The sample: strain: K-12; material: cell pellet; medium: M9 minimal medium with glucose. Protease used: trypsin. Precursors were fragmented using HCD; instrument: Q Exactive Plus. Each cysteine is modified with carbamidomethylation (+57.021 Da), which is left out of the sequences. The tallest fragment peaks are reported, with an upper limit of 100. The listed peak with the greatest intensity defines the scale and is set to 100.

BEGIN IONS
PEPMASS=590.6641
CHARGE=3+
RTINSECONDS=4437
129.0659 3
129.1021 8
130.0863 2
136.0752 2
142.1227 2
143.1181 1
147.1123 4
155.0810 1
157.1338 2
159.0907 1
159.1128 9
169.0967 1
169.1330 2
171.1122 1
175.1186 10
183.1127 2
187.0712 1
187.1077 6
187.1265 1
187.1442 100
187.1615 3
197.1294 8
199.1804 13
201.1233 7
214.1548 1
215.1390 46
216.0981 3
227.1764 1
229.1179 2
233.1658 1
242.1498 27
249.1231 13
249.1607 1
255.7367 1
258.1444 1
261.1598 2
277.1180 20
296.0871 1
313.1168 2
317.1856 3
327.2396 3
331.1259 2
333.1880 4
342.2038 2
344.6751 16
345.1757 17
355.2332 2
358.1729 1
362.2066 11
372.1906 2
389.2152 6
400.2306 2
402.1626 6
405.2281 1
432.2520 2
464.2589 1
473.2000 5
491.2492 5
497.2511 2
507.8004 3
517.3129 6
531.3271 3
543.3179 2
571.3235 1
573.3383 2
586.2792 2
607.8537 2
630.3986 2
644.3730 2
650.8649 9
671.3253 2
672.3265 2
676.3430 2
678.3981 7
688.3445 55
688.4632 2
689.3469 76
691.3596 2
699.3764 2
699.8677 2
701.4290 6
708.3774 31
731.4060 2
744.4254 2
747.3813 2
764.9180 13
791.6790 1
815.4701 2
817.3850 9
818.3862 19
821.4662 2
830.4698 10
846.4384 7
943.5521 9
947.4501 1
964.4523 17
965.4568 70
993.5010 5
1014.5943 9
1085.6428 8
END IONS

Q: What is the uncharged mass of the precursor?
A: The expression (m/z − 1.00728) × 3 evaluates to 1768.970 Da.

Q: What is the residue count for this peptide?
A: Residue count: 17.

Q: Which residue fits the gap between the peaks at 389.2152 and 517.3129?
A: The gap amounts to 128.0977; the matching residue is lysine (K) at residue mass 128.0950.

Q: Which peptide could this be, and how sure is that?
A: GALIDSQAAIEALKNQK
Confidence: near certain, 99%
Other possibilities: none found

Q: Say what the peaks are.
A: 147.1123 y1 +K; 389.2152 y3 +NQ; 517.3129 y4 +K; 630.3986 y5 +L; 701.4290 y6 +A; 830.4698 y7 +E; 943.5521 y8 +I; 1014.5943 y9 +A; 507.8004 y9 2+; 1085.6428 y10 +A; 543.3179 y10 2+; 650.8649 y12 2+ +SQ; 708.3774 y13 2+ +D; 764.9180 y14 2+ +I; 821.4662 y15 2+ +L; 129.0659 b2 +GA; 242.1498 b3 +L; 355.2332 b4 +I; 129.1021 y1-H2O; 130.0863 y1-NH3; 258.1444 y2-NH3; 372.1906 y3-NH3; 699.3764 y13-H2O 2+; 699.8677 y13-NH3 2+; 214.1548 a3; 327.2396 a4
Looks chimeric with: TLFEPGEMVR [z=2] - 175.1186 y1; 215.1390 b2; 362.2066 b3; 405.2281 y3; 491.2492 b4; 688.3445 y6; 817.3850 y7; 964.4523 y8